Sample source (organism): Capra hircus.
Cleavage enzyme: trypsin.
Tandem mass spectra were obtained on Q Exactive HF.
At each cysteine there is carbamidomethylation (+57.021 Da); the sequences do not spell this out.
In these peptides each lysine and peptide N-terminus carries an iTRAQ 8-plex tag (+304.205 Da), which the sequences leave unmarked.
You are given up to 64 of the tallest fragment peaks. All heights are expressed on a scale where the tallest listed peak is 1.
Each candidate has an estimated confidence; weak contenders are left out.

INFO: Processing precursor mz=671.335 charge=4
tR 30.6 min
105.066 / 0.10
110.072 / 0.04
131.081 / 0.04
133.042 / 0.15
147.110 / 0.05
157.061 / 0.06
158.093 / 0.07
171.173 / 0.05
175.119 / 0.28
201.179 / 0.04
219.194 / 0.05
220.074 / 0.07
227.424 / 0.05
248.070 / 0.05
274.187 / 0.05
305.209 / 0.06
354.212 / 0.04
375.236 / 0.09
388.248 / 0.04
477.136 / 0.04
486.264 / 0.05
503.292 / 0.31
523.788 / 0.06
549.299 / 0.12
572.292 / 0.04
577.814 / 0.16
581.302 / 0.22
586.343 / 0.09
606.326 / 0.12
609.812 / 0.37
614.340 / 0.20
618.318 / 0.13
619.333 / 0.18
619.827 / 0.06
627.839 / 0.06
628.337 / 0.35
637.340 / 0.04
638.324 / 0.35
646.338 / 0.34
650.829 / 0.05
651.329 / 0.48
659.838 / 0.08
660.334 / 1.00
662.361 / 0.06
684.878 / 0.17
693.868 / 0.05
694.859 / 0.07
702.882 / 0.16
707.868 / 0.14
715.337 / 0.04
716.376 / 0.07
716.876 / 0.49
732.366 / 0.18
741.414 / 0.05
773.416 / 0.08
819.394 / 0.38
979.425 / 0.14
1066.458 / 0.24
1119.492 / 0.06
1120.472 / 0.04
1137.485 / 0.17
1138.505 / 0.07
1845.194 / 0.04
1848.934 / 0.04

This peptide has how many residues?
Number of residues: 21.

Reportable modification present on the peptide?
Yes, report oxidation on M1.

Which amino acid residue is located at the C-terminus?
Arginine (R)

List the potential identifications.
{"M[Oxidation]VRPNQDGTLIASCSNDQTVR": 0.99}

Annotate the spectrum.
b9++ at 660.33; b10++ at 716.88; b9-H2O++ at 651.33; y7 at 819.39; b8++ at 609.81; y4 at 503.29; y1 at 175.12; y9 at 1066.46; b7++ at 581.30; y6 at 732.37; y10 at 1137.49; imm. C(cam) at 133.04; b10-H2O++ at 707.87; y8 at 979.43; y5 at 618.32; y3 at 375.24; b11++ at 773.42; y1-NH3 at 158.09; internal SC-CO at 220.07; b6++ at 523.79; y10-H2O at 1119.49; y4-NH3 at 486.26; internal SC at 248.07; y2 at 274.19; y6-NH3 at 715.34; b3++ at 354.21; y10-NH3 at 1120.47; internal CSND at 477.14; b7-H2O++ at 572.29

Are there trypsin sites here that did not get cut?
Zero.

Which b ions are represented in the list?
b3, b6, b7, b8, b9, b10 and b11.

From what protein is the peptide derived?
Platelet-activating factor acetylhydrolase IB subunit alpha (PAFAH1B1, A0A452FXN5), residues 239 to 259.